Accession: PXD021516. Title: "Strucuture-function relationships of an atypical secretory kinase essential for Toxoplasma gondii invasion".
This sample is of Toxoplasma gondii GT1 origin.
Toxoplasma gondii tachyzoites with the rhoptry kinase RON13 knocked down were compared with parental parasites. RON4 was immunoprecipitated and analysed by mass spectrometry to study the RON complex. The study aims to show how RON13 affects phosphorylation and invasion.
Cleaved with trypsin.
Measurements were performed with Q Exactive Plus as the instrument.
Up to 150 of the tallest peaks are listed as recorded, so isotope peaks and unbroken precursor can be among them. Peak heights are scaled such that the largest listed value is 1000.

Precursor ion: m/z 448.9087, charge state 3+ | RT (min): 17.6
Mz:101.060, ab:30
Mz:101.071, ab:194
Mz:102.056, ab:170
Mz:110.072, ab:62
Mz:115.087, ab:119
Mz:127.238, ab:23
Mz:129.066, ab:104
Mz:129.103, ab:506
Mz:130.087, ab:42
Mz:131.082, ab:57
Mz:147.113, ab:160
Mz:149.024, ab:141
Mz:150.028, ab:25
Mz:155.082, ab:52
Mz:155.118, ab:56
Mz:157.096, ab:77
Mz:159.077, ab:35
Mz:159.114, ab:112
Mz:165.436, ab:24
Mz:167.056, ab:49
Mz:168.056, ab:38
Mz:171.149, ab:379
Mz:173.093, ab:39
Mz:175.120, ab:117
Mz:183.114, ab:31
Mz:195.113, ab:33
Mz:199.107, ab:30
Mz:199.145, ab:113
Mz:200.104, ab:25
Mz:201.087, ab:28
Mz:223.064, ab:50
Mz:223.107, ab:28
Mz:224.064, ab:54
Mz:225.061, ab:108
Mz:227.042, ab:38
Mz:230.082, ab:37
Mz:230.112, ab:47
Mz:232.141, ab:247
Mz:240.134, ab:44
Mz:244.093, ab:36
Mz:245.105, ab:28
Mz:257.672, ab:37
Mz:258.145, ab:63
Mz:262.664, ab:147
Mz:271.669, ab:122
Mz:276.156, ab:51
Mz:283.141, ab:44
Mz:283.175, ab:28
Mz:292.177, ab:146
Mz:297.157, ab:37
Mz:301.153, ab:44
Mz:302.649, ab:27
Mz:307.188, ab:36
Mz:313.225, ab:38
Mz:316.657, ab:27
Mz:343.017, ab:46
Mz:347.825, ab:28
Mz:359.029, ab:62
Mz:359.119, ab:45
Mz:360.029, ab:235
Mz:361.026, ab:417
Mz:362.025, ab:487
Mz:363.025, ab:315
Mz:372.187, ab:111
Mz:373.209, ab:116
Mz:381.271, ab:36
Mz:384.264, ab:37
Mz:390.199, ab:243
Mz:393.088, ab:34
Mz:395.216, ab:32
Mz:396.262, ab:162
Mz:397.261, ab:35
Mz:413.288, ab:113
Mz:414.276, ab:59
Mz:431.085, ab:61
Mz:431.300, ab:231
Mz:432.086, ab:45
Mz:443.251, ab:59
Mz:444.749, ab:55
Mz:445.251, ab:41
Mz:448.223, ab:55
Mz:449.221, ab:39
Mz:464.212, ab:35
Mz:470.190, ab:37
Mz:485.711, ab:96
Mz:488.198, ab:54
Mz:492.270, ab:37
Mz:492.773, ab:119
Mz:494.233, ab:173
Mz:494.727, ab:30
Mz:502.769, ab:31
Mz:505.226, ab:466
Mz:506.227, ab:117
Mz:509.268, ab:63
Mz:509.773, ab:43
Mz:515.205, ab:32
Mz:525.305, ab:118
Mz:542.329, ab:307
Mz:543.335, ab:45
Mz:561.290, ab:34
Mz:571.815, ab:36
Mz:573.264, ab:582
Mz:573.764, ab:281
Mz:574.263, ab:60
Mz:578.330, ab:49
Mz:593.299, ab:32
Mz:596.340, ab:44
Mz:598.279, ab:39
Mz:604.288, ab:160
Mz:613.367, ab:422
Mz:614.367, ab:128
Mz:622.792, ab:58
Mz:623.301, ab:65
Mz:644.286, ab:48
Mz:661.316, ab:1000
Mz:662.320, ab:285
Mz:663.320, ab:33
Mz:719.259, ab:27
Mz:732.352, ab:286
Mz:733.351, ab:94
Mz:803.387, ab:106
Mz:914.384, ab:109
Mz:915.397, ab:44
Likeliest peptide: KLATQAAGVDNEK
Est. probability: 99%
Mods: none
Calculated mass: 1343.7045 Da
Share of listed intensity explained: 45%
Backbone bonds with an ion: 10 of 12
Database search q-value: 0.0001
Ions assigned: 661.32: y(6), 129.10: y(1)-H2O, 505.23: y(4), 613.37: b(6), 542.33: b(5), 732.35: y(7), 662.32: y(6) isotope, 390.20: y(3), 101.07: Imm-Q, 102.06: Imm-E, 396.26: b(4)-H2O, 604.29: y(5), 147.11: y(1), 262.66: b(5)-H2O^2+, 614.37: b(6) isotope, 271.67: b(5)^2+, 525.31: b(5)-NH3, 506.23: y(4) isotope, 372.19: y(3)-H2O, 803.39: y(8), 733.35: y(7) isotope, 258.15: y(2)-H2O, 414.28: b(4), 488.20: y(4)-NH3, 276.16: y(2), 644.29: y(6)-NH3, 543.34: b(5) isotope, 359.12: int. DNE, 283.14: int. ATQ-H2O, 301.15: int. ATQ, 596.34: b(6)-NH3, 130.09: y(1)-NH3, 313.23: b(3), 307.19: b(6)^2+, 397.26: b(4)-H2O isotope, 663.32: y(6) 2nd isotope, 302.65: y(5)^2+, 200.10: int. AAG